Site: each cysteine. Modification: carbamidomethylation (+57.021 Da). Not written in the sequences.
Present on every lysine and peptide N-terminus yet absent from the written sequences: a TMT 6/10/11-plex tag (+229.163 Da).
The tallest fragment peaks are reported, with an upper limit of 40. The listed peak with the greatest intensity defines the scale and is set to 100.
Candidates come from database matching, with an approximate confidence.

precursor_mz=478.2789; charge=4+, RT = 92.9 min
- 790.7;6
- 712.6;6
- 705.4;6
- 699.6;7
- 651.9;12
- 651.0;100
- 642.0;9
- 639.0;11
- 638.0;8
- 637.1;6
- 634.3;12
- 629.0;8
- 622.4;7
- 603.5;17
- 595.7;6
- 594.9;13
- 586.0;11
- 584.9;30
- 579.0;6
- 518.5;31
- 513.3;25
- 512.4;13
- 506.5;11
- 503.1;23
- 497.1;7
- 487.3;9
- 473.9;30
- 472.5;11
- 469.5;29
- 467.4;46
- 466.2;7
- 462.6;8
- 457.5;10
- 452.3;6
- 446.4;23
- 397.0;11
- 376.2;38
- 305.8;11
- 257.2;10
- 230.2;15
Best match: TGVFAPRPSTGPHK
ID confidence: 99%
Modified residues: only the fixed ones | Calculated monoisotopic mass: 1909.0940 Da | Backbone bonds with an ion: 8 of 13 | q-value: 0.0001 | Peptide ends: one end was not made by the enzyme
Fragment ions:
651.0 b11^2
376.2 y1
473.9 precursor-H2O^4
513.3 y2
603.5 y9^2
512.4 b13^3
634.3 b4
305.8 y3^2
639.0 y10^2
257.2 y2^2
487.3 b3
642.0 b11-H2O^2
699.6 b12^2
622.4 b10^2
712.6 y11^2
790.7 y13^2
705.4 b5

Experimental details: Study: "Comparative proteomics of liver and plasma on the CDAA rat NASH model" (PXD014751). The sample material stems from Rattus norvegicus. Liver homogenised, or plasma depleted of six abundant proteins; SDS denaturation, TCEP/iodoacetamide, acetone precipitation, trypsin/LysC digest, TMT labelling, high-pH reversed-phase fractionation into 8 fractions; nanoLC C18 75 cm, Orbitrap Fusion Lumos SPS-MS3. Recorded for this sample: strain: Han Wistar (RjHan:WI); time: 12 weeks on diet; diet: CDAA and CSAA animals mixed in one TMT plex. The digesting enzyme was trypsin. Acquisition details: instrument Orbitrap Fusion Lumos, fragmentation CID. Fragment masses are of low resolution, good to about 0.5 m/z.